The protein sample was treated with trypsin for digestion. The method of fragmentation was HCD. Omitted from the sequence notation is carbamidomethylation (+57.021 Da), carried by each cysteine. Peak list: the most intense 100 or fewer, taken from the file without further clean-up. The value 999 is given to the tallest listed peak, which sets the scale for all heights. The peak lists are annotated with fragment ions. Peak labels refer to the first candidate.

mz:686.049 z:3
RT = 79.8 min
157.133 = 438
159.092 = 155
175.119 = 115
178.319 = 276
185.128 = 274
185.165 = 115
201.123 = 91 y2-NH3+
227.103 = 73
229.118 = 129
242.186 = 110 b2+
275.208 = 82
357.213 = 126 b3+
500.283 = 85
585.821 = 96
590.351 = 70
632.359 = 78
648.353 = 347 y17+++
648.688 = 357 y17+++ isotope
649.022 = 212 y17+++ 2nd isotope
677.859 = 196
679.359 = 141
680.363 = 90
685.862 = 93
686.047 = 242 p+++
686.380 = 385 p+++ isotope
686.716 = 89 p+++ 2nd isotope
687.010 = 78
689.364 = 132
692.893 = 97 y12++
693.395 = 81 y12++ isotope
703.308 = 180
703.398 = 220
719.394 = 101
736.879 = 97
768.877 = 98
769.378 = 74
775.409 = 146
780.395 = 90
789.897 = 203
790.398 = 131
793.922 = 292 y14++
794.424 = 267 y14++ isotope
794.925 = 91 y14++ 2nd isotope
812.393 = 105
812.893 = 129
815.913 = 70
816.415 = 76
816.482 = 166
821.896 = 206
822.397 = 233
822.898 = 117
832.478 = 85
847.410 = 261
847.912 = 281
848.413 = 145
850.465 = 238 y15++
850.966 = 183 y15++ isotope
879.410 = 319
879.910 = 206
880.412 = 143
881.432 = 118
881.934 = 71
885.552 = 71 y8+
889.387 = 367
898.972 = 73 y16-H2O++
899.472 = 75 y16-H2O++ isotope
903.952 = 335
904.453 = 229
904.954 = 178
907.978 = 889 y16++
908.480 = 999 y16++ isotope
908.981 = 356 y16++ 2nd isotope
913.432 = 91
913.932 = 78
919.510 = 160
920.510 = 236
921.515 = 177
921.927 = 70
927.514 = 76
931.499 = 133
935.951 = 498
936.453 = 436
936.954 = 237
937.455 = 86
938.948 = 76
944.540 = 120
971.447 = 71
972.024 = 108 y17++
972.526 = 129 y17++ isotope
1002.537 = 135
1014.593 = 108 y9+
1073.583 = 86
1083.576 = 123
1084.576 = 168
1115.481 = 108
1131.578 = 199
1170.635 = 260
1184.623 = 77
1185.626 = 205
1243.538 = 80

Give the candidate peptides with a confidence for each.
IKDLSDEQIELLRGEVAK - 99%
Looks chimeric with: KLDGECWPEQLAELDKK, charge 3, m/z 687.01; its peaks: y2+ (275.21) | y5+ (632.36) | b6+ (703.31) | y6+ (703.40) | y7+ (816.48) | b7+ (889.39) | y8+ (944.54) | y9+ (1073.58) | b9+ (1115.48) | y10+ (1170.64) | b10+ (1243.54)